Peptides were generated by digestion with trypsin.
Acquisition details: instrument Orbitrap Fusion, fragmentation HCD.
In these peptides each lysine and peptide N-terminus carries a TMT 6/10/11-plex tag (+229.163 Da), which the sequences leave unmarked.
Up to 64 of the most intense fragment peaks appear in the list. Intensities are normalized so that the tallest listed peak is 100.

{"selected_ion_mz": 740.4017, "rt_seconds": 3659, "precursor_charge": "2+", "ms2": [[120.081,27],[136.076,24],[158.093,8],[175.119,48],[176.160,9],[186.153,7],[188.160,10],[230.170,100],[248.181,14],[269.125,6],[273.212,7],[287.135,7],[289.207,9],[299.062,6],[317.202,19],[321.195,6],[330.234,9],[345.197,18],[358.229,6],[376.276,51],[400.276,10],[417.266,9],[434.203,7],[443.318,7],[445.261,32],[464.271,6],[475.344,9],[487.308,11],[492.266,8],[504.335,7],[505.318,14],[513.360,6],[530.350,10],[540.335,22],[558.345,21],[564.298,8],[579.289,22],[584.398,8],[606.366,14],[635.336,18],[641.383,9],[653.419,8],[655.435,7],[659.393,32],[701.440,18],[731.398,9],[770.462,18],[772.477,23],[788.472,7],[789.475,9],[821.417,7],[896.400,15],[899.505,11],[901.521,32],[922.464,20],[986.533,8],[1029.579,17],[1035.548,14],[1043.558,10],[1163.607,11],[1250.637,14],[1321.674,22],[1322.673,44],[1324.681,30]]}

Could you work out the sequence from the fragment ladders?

The 2+ precursor at m/z 740.4017 corresponds to a neutral mass of 1478.789 Da.

y ions, from the C-terminus, starting at water plus a proton (19.018):
y1 175.119: +156.101 = R
y ion 579.289: +404.170 = an unresolved gap
y ion 821.417: +242.128 = a gap that fits E + L/I (order open)
y ion 922.464: +101.047 = T
y ion 1035.548: +113.084 = L/I
y ion 1163.607: +128.059 = Q
From: last y ion; to: whole peptide (MH+); difference: 316.19 = S with the terminal +229.16

Beginning at a proton (1.007), read the b ions from the N-terminus:
b1 317.202: +316.195 = S with the terminal +229.16
b2 445.261: +128.059 = Q
b3 558.345: +113.084 = L/I
b4 659.393: +101.048 = T
b5 772.477: +113.084 = L/I
b6 901.521: +129.044 = E
b7 1029.579: +128.058 = Q
Remainder from the last b ion to MH+ minus water: 432.21 = an unresolved gap

Between the cleavages of b 1029.579 and y 175.119, by the precursor mass: 276.11 = a gap that fits E + F (order open)

Sequence with mass gaps: SQLTLEQ<276.11>R. Each L may be isoleucine.

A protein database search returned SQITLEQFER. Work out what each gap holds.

Gap 276.11 -> FE (276.111)
Total: 1478.793 Da calculated, 1478.789 Da from the precursor.

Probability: 0.99
Annotated peaks:
175.119 y1
579.289 y4
821.417 y6
922.464 y7
1035.548 y8
1163.607 y9
317.202 b1
445.261 b2
558.345 b3
659.393 b4
772.477 b5
901.521 b6
1029.579 b7
158.093 y1-NH3
287.135 y2-NH3
434.203 y3-NH3
540.335 b3-H2O
641.383 b4-H2O
289.207 a1
417.266 a2
530.350 a3
731.398 precursor-H2O²⁺
120.081 imm. F
230.170 cleaved tag